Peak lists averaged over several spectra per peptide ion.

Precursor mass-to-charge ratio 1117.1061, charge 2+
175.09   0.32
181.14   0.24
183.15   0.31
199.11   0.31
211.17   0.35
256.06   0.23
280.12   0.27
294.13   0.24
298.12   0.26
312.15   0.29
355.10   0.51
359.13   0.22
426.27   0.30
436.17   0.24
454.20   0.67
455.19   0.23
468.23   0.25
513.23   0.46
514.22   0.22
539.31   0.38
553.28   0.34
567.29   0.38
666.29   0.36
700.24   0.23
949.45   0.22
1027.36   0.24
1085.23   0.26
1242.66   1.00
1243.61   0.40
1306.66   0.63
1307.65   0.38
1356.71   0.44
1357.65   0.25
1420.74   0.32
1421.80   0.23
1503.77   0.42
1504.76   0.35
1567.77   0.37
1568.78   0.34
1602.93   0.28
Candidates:
- IPTVGVVFNPIM(+15.99)NELFTAVR 0.90
Formula: C103H165N25O28S
Bond coverage: 9 of 19
What each peak is: 175.09: y1, 183.15: a2, 211.17: b2, 256.06: y2-H2O, 294.13: b3-H2O, 312.15: b3, 468.23: b5, 539.31: a6, 567.29: b6, 666.29: b7, 949.45: y8, 1306.66: y11, 1307.65: y11 iso1, 1420.74: y12, 1421.80: y12 iso1, 1567.77: y13, 1568.78: y13 iso1

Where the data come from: Taxonomy: Zea mays. Fragmentation technique: HCD. Fragment tolerance: 0.5 m/z.